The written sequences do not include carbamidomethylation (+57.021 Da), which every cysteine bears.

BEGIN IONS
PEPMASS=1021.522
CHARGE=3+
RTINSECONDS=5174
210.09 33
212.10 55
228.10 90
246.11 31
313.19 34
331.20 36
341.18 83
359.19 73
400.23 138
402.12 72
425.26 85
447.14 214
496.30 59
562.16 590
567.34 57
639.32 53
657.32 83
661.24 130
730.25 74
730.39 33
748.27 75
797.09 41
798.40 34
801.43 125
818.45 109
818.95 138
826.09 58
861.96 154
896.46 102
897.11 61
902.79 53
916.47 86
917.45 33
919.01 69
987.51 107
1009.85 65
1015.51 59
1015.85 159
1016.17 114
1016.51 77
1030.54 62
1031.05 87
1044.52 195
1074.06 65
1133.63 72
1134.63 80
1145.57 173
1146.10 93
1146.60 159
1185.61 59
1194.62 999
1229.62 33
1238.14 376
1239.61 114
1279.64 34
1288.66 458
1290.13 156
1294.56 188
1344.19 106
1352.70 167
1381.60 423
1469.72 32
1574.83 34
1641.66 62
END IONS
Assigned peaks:
mz,ion
1194.62,y22++
1288.66,y24++
1238.14,y23++
1352.70,y25++
1146.60,y21++ iso1
1015.85,precursor-NH3+++
861.96,y15++
818.45,y14++
1344.19,y25-NH3++
1146.10,y21++
228.10,b3-H2O
1031.05,y18++ iso1
657.32,b7-H2O
341.18,b4-H2O
359.19,b4
1074.06,y19++
1030.54,y18++
1015.51,precursor-H2O+++
1185.61,y22-H2O++
331.20,a4
1279.64,y24-H2O++
1229.62,y23-NH3++
246.11,b3
Proposed sequence: ASSLQTSPGSSSHLSPRPPLGSSLSPWWR
Match probability: 0.90
Lower-ranked matches: none
Formula: C135H208N40O42
Matched intensity: 45%
Source protein: Lysine-specific demethylase 2B (KDM2B, Q8NHM5)
Location: 818-846
Organism: Homo sapiens
Precursor neutral mass: 3061.544 Da

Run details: In terms of species, the sample is from Homo sapiens. Experimental condition: treatment: SP1 motif DNA; method: label-free; digestion: trypsin and LysC. Digested with trypsin. Dissociation method: HCD.